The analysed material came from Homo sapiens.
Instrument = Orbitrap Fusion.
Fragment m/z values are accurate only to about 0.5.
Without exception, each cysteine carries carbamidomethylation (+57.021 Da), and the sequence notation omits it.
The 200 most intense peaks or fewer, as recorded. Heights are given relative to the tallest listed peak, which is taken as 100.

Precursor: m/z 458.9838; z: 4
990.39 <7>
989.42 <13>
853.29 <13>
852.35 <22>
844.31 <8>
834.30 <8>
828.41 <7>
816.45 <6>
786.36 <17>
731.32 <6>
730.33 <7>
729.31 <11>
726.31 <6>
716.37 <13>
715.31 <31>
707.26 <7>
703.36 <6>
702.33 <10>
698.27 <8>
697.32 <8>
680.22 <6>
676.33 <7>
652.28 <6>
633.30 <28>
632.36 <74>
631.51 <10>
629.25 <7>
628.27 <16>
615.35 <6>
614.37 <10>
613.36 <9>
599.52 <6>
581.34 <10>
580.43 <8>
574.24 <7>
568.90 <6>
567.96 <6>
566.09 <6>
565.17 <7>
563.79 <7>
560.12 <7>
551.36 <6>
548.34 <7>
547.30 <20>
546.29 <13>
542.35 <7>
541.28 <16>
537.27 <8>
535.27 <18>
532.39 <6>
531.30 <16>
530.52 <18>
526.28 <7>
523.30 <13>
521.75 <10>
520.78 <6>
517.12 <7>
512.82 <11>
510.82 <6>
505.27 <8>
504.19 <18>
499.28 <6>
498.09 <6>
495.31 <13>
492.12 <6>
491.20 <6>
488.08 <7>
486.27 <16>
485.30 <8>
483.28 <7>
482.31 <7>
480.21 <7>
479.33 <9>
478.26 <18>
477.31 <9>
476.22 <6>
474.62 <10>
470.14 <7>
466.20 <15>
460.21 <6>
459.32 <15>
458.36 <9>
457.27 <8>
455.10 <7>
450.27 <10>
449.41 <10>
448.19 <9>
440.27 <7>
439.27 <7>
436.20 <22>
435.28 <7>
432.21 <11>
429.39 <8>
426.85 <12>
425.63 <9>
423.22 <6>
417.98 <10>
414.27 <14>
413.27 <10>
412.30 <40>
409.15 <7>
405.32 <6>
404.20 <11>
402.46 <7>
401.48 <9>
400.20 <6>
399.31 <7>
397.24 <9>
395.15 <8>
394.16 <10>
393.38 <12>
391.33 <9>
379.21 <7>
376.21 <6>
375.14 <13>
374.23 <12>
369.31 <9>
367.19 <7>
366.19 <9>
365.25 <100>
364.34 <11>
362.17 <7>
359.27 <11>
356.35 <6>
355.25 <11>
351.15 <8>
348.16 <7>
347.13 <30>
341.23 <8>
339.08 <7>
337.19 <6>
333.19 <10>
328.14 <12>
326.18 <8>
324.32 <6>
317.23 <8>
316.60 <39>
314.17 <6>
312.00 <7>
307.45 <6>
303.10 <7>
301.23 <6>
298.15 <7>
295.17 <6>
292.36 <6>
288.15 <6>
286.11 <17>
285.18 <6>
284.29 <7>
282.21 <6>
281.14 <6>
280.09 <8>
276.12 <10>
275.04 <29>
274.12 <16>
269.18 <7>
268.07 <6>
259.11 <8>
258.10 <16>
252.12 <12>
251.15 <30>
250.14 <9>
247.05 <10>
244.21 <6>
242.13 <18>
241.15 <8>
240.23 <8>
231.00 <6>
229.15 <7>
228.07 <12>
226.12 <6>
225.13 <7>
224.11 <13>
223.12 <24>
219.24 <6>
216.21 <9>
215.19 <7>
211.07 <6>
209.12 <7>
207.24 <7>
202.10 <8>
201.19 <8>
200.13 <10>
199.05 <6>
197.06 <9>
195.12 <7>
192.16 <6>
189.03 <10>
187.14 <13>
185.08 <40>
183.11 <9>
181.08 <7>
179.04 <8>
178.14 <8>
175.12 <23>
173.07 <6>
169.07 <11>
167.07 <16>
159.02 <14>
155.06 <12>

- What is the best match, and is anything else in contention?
  HLNLSAAHHHSSEGLGR(+10)
Confidence in the match: 0.99

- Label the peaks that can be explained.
  b3 365.25; y1 185.08; y4 412.30; y7 715.31; b2 251.15; b3-H2O 347.13; a2 223.12; y8 852.35; b5-H2O 547.30; b4 478.26; y2 242.13; y6 628.27; y5 541.28; y1-H2O 167.07; y9^2+ 495.31; y9 989.42; y5-H2O 523.30; y7 isotope 716.37; y8 isotope 853.29; y8^2+ 426.85; y3 355.25; y4 isotope 413.27; b3^2+ 183.11; b3 isotope 366.19; y6 isotope 629.25; y9 isotope 990.39; y5 isotope 542.35

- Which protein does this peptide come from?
  F-box/LRR-repeat protein 18 (FBXL18, Q96ME1), residues 387 to 403.

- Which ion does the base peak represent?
  Peak m/z 365.25 -> b3: the first 3 residues (HLN), charge 1+.

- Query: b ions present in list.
  b2, b3 and b4.

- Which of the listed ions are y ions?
  y1, y2, y3, y4, y5, y6, y7, y8 and y9.